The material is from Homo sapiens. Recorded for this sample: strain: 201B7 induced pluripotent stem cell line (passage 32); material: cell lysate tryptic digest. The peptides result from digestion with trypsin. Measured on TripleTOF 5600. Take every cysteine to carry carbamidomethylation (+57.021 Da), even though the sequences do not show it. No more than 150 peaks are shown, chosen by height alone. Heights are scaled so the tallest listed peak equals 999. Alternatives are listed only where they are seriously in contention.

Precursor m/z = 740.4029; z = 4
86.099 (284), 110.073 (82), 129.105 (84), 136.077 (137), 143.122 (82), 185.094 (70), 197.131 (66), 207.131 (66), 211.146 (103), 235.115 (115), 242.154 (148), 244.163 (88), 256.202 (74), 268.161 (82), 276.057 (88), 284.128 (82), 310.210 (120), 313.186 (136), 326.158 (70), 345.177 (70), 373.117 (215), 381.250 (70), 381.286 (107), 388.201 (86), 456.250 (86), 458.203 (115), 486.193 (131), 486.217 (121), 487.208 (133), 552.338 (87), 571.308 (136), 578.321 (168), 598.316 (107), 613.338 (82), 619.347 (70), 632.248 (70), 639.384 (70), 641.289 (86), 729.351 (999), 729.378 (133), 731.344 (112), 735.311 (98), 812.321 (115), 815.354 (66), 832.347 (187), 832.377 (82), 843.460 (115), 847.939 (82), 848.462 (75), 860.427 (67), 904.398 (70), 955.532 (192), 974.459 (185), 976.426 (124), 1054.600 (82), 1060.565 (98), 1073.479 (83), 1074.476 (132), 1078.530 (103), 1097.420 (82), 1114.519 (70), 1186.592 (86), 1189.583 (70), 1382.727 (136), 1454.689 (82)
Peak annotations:
* 86.099 = L/I immonium
* 110.073 = H immonium
* 242.154 = b2
* 244.163 = y2
* 310.210 = internal PVL
* 313.186 = b3
* 373.117 = internal PCD
* 381.250 = internal APVL
* 729.351 = y6
* 847.939 = b16(2+)
* 955.532 = y8
* 1054.600 = y9
Shortlist:
1. LQAPVLVAAPHSTFFDPIVLLPCDLPK, probability 0.90
Modifications: only the fixed ones; Chemical formula: C140H220N32O36S; Theoretical neutral mass: 2957.6089 Da; Mass error: -8.9 ppm; Bond coverage: 7 of 26; Organism: Homo sapiens; Precursor neutral mass: 2957.582 Da; Residues the ladder does not order: L1-Q2, P4-D16, P17-I18, P22-L25, P26-K27